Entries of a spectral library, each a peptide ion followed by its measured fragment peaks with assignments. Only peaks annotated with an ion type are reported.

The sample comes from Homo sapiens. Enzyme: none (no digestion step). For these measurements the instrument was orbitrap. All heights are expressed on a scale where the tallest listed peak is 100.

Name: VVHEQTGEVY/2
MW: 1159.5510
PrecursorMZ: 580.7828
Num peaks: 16
102.055 27 imm E
110.072 27 imm H
136.076 95 imm Y
182.081 100 y1+
281.150 8 y2+
288.120 2 int. TGE
336.202 5 b3+
395.165 2 int. HEQ
465.244 7 b4+
593.302 10 b5+
676.345 3 b6-H2O+
694.349 6 b6+
751.375 9 b7+
852.421 5 a8+
863.395 3 b8-NH3+
880.418 48 b8+
Probability: 0.99

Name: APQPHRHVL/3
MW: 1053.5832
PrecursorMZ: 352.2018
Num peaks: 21
84.045 3 imm Q-NH3
86.097 15 imm L/I
101.071 3 imm Q
110.071 6 imm H
132.102 5 y1+
141.102 9 a2+
169.097 2 b2+
198.124 11 int. PQ-CO
226.118 28 int. PQ
231.170 3 y2+
237.134 1 int. HV
331.198 5 y5++
368.230 1 y3+
391.219 3 int. PHR
492.279 5 y8++
524.331 5 y4+
528.280 6 int. PHRH
627.345 8 int. PHRHV
661.391 8 y5+
758.440 100 y6+
983.551 30 y8+
Probability: 0.99

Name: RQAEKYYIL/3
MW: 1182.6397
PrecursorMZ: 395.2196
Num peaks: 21
84.043 3 imm E-H2O
84.081 12 imm K-NH3
86.097 100 imm L/I
112.087 1 imm R-NH3
132.102 31 y1+
136.076 50 imm Y
249.159 7 int. YI-CO
277.153 1 int. YI
285.167 2 b2+
299.137 7 int. YY-CO
327.134 1 int. YY
356.204 1 b3+
485.248 7 b4+
596.314 1 b5-NH3+
613.341 14 b5+
758.394 34 b6-H2O+
776.402 24 b6+
911.475 69 a7+
939.474 30 b7+
1052.565 6 b8+
1183.655 21 parent+
Probability: 0.99

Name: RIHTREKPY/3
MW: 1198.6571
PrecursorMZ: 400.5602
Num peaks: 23
84.044 7 imm E-H2O
84.081 16 imm K-NH3
86.097 4 imm L/I
110.071 10 imm H
112.087 1 imm R-NH3
136.076 40 imm Y
182.081 6 y1+
204.129 1 b3++
270.192 2 b2+
279.134 18 y2+
355.200 2 int. EKP
394.884 6 parent-NH3+++
397.225 6 b6++
407.255 2 b3+
465.747 2 y7++
509.798 1 b8++
515.292 1 int. TREK
776.405 2 b6-NH3+
793.410 2 y6+
904.511 16 b7-NH3+
921.542 65 b7+
1018.579 18 b8+
1199.661 100 parent+
Probability: 0.99